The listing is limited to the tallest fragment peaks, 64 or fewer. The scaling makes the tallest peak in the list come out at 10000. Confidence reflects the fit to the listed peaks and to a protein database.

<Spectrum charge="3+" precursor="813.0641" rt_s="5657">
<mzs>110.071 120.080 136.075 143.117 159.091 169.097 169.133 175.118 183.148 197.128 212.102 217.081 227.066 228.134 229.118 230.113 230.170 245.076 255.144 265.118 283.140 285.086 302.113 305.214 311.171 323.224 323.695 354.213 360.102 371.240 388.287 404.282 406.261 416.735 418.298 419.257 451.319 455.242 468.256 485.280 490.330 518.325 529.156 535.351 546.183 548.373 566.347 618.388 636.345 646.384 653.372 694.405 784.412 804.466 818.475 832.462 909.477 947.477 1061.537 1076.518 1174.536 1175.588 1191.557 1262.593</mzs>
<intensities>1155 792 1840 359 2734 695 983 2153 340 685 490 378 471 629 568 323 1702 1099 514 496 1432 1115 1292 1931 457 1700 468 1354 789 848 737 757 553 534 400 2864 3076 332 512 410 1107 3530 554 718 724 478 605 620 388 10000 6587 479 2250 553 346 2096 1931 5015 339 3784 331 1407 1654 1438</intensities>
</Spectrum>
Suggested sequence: [+304.2071]-NVQWDEDAVEYMPANPVR
Assignment confidence: secure, 99%
Modified residues: a TMTpro tag on the N-terminus
Elemental formula: C101[13C]7H162N26[15N]2O34S
Precursor mass error: +0.0 ppm
Explained intensity: 66%
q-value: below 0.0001
Protein's organism: Mus musculus
Neutral mass: 2436.170 Da
Order not shown by the fragments: D5-D7, V9-Y11, P13-A14, P16-V17
What each peak is: 175.118 = y1 +R, 371.240 = y3 +PV, 485.280 = y4 +N, 653.372 = y6 +PA, 784.412 = y7 +M, 1175.588 = y10 +VEY, 419.257 = b1 +[+304.2071]-N, 518.325 = b2 +V, 646.384 = b3 +Q, 832.462 = b4 +W, 1191.557 = b7 +DED, 1262.593 = b8 +A, 354.213 = y3-NH3, 468.256 = y4-NH3, 636.345 = y6-NH3, 1174.536 = b7-NH3, 490.330 = a2, 618.388 = a3, 804.466 = a4, 169.097 = PA internal, 169.133 = PV-CO internal, 197.128 = PV internal, 212.102 = NP internal, 217.081 = DE-CO internal, 227.066 = DE-H2O internal, 228.134 = VQ internal, 229.118 = VE internal, 245.076 = DE internal, 283.140 = PAN internal, 302.113 = WD internal, 311.171 = NPV internal, 360.102 = DED internal, 546.183 = WDED internal, 136.075 = Y immonium, 159.091 = W immonium, 305.214 = tag ion

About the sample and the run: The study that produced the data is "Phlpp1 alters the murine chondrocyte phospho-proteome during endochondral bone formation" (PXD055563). The sample material stems from Mus musculus. The peptides result from digestion with trypsin. Data were collected on Orbitrap Fusion Lumos.